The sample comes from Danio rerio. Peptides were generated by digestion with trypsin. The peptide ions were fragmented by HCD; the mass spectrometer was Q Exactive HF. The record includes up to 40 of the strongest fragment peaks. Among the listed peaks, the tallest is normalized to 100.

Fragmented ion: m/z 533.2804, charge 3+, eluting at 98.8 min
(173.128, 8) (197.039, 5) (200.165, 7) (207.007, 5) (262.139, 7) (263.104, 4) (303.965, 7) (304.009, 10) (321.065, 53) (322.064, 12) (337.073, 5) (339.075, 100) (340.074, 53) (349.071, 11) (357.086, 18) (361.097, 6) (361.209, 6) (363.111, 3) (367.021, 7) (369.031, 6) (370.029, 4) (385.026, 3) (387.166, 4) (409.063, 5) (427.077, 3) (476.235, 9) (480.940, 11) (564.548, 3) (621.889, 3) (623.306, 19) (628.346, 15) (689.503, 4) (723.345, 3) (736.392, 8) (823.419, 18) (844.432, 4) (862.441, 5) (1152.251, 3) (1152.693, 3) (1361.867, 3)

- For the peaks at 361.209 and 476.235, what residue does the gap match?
  That is a gap of 115.026, so it matches aspartate (D) (residue mass 115.027).

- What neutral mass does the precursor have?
  Evaluating 3 × (m/z − 1.00728) gives 1596.819 Da.

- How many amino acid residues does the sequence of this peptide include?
  A total of 13 residues.

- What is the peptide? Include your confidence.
  KLEWAFSLFDVDK, high, 99%

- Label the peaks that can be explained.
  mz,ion
623.306,y5
823.419,y7
628.346,b5
476.235,y4
736.392,y6
262.139,y2
361.209,y3
862.441,b7
844.432,b7-H2O